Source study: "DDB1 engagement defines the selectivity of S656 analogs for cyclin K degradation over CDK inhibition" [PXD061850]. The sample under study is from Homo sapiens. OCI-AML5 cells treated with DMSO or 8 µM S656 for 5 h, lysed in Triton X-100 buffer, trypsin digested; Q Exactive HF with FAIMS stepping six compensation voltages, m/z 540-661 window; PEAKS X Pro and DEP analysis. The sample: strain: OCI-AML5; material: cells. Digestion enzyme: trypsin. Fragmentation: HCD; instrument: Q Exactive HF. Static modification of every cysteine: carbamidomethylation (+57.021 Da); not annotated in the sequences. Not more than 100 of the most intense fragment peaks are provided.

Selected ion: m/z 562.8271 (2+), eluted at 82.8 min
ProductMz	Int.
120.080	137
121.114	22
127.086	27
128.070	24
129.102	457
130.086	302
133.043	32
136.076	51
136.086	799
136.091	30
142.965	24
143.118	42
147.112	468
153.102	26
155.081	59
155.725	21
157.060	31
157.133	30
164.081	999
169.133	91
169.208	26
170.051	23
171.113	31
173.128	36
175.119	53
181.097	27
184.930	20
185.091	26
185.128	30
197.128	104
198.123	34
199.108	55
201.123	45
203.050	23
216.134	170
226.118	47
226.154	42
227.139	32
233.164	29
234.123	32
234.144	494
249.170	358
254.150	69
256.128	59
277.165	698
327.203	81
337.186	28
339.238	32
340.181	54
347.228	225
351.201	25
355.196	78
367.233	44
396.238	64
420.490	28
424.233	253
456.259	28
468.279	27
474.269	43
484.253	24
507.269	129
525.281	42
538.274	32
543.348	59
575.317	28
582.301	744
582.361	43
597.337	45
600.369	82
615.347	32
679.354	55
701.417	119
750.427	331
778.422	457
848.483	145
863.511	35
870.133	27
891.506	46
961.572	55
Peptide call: [Delta:H(2)C(2)]-HLFTGPVLSK
Conf.: 0.90
Mods: an acetaldehyde adduct on the N-terminus
Calculated mass: 1123.6390 Da
Error: +0.6 ppm
Intensity explained: 86%
Protein match: Fumarylacetoacetase (FAH, P16930)
Location: 48-57
Organism: Homo sapiens
Order not shown by the fragments: none
What each peak is: {"imm F": 120.08, "int(GP-28)": 127.09, "y1-18": 129.10, "y1-17": 130.09, "a1": 136.09, "y1": 147.11, "int(GP)": 155.08, "b1": 164.08, "int(PV-28)": 169.13, "int(LS-28)": 173.13, "int(PV)": 197.13, "int(LS)": 201.12, "y2-18": 216.13, "y2": 234.14, "a2": 249.17, "int(GPV)": 254.15, "int(TGP)": 256.13, "b2": 277.17, "b6(2+)": 340.18, "y3": 347.23, "int(TGPV)": 355.20, "int(GPVL)": 367.23, "a3": 396.24, "b3": 424.23, "b4-18": 507.27, "b4": 525.28, "y5": 543.35, "b5": 582.30, "y6-18": 582.36, "y6": 600.37, "b6": 679.35, "y7": 701.42, "a7": 750.43, "b7": 778.42, "y8": 848.48, "a8": 863.51, "b8": 891.51, "y9": 961.57}